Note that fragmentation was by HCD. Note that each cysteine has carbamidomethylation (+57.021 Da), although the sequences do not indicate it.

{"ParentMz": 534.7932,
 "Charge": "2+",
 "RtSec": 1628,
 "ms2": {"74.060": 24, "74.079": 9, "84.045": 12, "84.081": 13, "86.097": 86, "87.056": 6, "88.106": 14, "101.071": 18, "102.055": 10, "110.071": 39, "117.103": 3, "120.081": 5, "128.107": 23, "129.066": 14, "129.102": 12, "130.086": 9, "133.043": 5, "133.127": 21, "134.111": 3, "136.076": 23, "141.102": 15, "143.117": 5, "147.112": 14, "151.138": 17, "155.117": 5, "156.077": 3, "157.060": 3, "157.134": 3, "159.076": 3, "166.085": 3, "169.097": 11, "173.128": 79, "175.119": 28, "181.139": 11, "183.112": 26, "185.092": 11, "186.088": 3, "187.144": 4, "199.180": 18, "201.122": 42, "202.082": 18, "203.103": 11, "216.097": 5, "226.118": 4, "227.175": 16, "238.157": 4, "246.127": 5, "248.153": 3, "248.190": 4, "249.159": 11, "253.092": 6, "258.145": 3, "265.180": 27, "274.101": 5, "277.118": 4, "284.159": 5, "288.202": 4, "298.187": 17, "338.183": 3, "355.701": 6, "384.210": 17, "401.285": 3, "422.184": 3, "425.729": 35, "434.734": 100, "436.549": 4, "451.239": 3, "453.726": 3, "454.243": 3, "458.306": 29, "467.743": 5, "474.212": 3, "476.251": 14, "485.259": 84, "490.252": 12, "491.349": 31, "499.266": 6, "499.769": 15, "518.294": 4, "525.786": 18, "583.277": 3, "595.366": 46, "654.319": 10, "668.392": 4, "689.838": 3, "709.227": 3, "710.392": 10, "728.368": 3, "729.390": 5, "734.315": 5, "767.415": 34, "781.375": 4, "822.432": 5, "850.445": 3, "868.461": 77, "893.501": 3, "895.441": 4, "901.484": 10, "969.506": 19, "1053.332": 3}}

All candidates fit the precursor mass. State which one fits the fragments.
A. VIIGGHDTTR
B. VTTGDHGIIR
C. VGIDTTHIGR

Best fit: B
Matched b and y ions per candidate: 3 for A, 16 for B and 3 for C.

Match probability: 99%
What each peak is:
434.734	y8(2+)
86.097	imm L/I
485.259	y9(2+)
173.128	a2
868.461	y8
595.366	y5
201.122	b2
110.071	imm H
425.729	y8-H2O(2+)
767.415	y7
458.306	y4
175.119	y1
183.112	b2-H2O
74.060	imm T
969.506	y9
525.786	precursor-H2O(2+)
199.180	internal-II-CO
384.210	y7(2+)
298.187	y5(2+)
227.175	internal-II
476.251	y9-H2O(2+)
185.092	internal-TT-H2O
203.103	internal-TT
710.392	y6
355.701	y6(2+)
253.092	internal-DH
274.101	internal-TGD
284.159	b3-H2O
781.375	b8
288.202	y2
159.076	internal-TG
401.285	y3
850.445	y8-H2O